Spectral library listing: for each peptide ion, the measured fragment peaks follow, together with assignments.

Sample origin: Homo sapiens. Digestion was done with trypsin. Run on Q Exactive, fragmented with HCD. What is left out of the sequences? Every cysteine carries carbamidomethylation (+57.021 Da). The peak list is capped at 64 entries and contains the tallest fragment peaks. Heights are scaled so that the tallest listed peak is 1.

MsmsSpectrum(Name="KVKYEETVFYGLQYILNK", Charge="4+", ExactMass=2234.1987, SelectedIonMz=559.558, masses=np.array([119.049,120.081,129.065,129.102,130.086,133.044,133.061,136.076,141.102,143.118,147.113,169.097,171.113,173.129,175.119,183.112,183.149,186.123,200.139,201.123,219.149,226.118,227.066,227.175,228.134,242.149,244.092,244.128,249.159,261.155,277.154,283.143,292.129,311.138,357.178,357.215,368.160,374.239,380.721,388.187,405.212,425.263,475.270,487.323,489.269,504.277,548.805,553.797,562.802,650.387,672.845,673.345,760.429,761.419,763.474,778.445,831.446,834.434,876.559,878.470,977.533,1034.553,1124.587,1344.673]), heights=np.array([0.06,0.53,0.04,0.48,0.09,0.04,0.11,1.00,0.07,0.10,0.17,0.06,0.06,0.10,0.10,0.05,0.04,0.14,0.09,0.08,0.05,0.10,0.06,0.04,0.06,0.06,0.22,0.08,0.13,0.32,0.10,0.13,0.05,0.05,0.06,0.04,0.04,0.30,0.10,0.06,0.04,0.05,0.06,0.20,0.06,0.06,0.05,0.05,0.07,0.43,0.06,0.06,0.05,0.16,0.11,0.15,0.04,0.05,0.12,0.07,0.07,0.04,0.05,0.05]), label=["","imm. F","","y1-H2O+","y1-NH3+","","","imm. Y","","int. GL-CO","y1+","","int. GL","int. TV-CO","","int. TV-H2O","","","int. LN-CO","int. TV","","","","int. IL","int. LN","int. LQ","","y2-NH3+","int. YI-CO","y2+","int. YI","int. FY-CO","int. QY","int. FY","","y3-NH3+","int. FYG","y3+","","","int. LQY","","","y4+","b8++","","","b9-H2O++","b9++","y5+","b11++","b11++ isotope","","y6-NH3+","","y6+","","","","","b8+","","b9+","b11+"])
Confidence: 0.99

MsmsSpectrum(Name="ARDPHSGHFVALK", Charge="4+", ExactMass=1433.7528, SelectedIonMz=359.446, masses=np.array([110.072,120.081,129.102,130.086,136.076,147.113,157.133,162.102,166.062,167.092,175.119,185.128,196.095,207.124,211.119,219.149,225.098,228.146,235.119,242.186,244.622,247.144,254.126,258.620,260.197,271.188,275.148,282.119,283.627,299.145,300.129,310.115,318.154,318.181,319.163,325.161,326.147,331.234,332.154,332.519,343.173,357.717,364.869,367.692,368.678,381.689,415.704,417.206,419.179,429.188,429.695,429.755,430.301,488.238,489.243,498.279,503.239,516.233,577.371,599.292,610.405,663.306,736.352,738.462]), heights=np.array([0.40,0.52,0.42,0.24,0.07,0.28,0.04,0.03,0.06,0.03,0.06,0.03,0.05,0.05,0.25,0.07,0.04,0.14,0.13,0.03,0.19,0.04,0.03,0.08,0.11,0.40,0.03,0.04,0.04,0.03,0.03,0.03,0.04,0.04,0.03,0.04,0.04,0.12,0.16,0.05,1.00,0.04,0.09,0.07,0.07,0.08,0.16,0.06,0.04,0.03,0.07,0.05,0.10,0.04,0.06,0.05,0.04,0.14,0.06,0.04,0.03,0.03,0.03,0.03]), label=["imm. H","imm. F","y1-H2O+","y1-NH3+","","y1+","int. AL-CO","","","","","int. AL","","int. PH-CO","b2-NH3+","int. FV-CO","int. HS","b2+","int. PH","y2-H2O+","","int. FV","","","y2+","","","int. HSG","","","","","","int. FVA","","b3-H2O+","b3-NH3+","y3+","","y9+++","b3+","y6++","y10+++","","","","","","int. HSGH","int. SGHF","","","y4+","","","y9++","b9++","int. PHSGH","y5+","","","","",""])
Confidence: 0.99

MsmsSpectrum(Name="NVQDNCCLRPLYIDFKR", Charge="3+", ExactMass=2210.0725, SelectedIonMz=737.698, masses=np.array([110.072,120.081,122.071,127.087,129.102,136.075,141.102,147.112,159.113,169.097,175.119,185.165,186.124,187.107,187.144,197.128,201.123,204.134,214.118,230.077,235.119,251.114,258.144,303.201,307.142,316.149,391.184,440.263,440.718,450.282,457.231,467.204,542.234,604.354,613.310,641.303,658.369,660.658,660.994,661.314,712.339,740.905,781.362,799.369,820.921,844.433,877.945,880.435,898.436,932.502,935.457,954.507,965.451,982.471,990.482,990.975,999.488,1027.476,1045.496,1051.605,1054.016,1069.515,1087.503,1198.563]), heights=np.array([0.10,0.14,0.11,0.09,0.22,0.09,0.14,0.08,0.05,0.19,0.26,0.06,1.00,0.05,0.05,0.12,0.06,0.15,0.19,0.08,0.08,0.08,0.06,0.06,0.07,0.06,0.09,0.08,0.05,0.24,0.05,0.05,0.05,0.08,0.07,0.20,0.06,0.07,0.10,0.06,0.13,0.05,0.18,0.09,0.06,0.06,0.24,0.06,0.04,0.05,0.30,0.05,0.10,0.05,0.07,0.23,0.57,0.07,0.05,0.08,0.20,0.05,0.05,0.05]), label=["","imm. F","","","","imm. Y","","","","","y1+","","a2+","","","","","","b2+","int. DN","","","","","","","","","","y3+","","","","y9++","","","","","","","","y11++","","","y12++","","y13++","","","","y14++","","","","y15-H2O++","y15-NH3++","y15++","","","","","","",""])
Confidence: 0.99